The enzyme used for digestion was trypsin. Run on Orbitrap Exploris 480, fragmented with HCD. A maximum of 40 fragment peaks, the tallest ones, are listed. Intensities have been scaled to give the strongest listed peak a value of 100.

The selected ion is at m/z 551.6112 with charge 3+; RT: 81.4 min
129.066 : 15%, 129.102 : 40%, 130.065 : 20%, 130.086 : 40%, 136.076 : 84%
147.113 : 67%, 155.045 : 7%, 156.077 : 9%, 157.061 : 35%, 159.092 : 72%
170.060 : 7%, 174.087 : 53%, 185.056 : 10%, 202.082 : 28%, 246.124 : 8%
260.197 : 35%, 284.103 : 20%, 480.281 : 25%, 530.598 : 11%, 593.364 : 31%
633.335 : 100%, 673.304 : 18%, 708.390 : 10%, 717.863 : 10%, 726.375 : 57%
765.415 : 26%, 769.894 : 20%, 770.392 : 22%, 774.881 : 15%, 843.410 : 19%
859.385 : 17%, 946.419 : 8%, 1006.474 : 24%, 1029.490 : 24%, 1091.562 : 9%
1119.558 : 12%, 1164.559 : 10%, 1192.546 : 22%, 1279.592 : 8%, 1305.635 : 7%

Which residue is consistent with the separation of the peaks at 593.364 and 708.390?
Between the peaks lies a gap of 115.026, matching aspartate (D), for which the residue mass is 115.027.

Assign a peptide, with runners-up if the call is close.
NSWGRTWGDLGYIK (99%)

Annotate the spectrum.
147.11 = y1; 260.20 = y2; 480.28 = y4; 593.36 = y5; 708.39 = y6; 765.42 = y7; 633.34 = y11++; 726.38 = y12++; 769.89 = y13++; 202.08 = b2; 129.10 = y1-H2O; 130.09 = y1-NH3; 717.86 = y12-NH3++; 185.06 = b2-NH3; 174.09 = a2; 136.08 = immonium Y; 159.09 = immonium W; 770.39 = y13++ iso1

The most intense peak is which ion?
m/z 633.335 is identified as y11++, representing the last 11 residues (GRTWGDLGYIK), charge 2+.

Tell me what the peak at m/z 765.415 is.
m/z 765.415, ion y7, the last 7 residues (GDLGYIK), charge 1+.

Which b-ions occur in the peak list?
b2.

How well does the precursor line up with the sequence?
Referenced to the computed m/z of 551.6108, the error is +0.7 ppm.